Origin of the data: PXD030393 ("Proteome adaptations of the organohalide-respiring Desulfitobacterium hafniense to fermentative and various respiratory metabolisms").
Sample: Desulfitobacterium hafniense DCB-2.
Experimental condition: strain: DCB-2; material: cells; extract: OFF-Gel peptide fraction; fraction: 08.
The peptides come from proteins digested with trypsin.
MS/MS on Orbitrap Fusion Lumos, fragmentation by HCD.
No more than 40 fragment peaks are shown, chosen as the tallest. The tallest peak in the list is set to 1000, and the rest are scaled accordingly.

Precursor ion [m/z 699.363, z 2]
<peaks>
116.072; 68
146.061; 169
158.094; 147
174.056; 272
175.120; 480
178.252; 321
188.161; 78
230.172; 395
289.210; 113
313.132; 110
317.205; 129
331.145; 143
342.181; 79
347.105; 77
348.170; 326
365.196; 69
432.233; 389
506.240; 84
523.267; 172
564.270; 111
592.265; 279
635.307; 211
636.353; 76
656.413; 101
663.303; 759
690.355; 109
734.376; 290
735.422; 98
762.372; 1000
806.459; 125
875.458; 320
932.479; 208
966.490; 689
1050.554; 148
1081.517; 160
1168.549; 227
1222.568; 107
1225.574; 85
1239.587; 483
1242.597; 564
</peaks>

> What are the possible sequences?
(tmt)-SDC(cam)AVIGTW(kyn)R - probable

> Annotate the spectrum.
b5 (762.37) | b4 (663.30) | y8 (966.49) | y1 (175.12) | intact tag (230.17) | b2 (432.23) | y2-NH3 (348.17) | b6 (875.46) | a5 (734.38) | b3 (592.27) | a4 (635.31) | b7 (932.48) | y4 (523.27) | y9 (1081.52) | y1-NH3 (158.09) | int(C(cam)AV) (331.15) | b1 (317.21) | y7 (806.46) | a1 (289.21) | a3 (564.27) | precursor-H2O++ (690.36) | y6 (735.42) | y4-NH3 (506.24) | int(DC(cam)A) (347.11) | y5 (636.35) | y2 (365.20)

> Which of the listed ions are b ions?
b1, b2, b3, b4, b5, b6 and b7.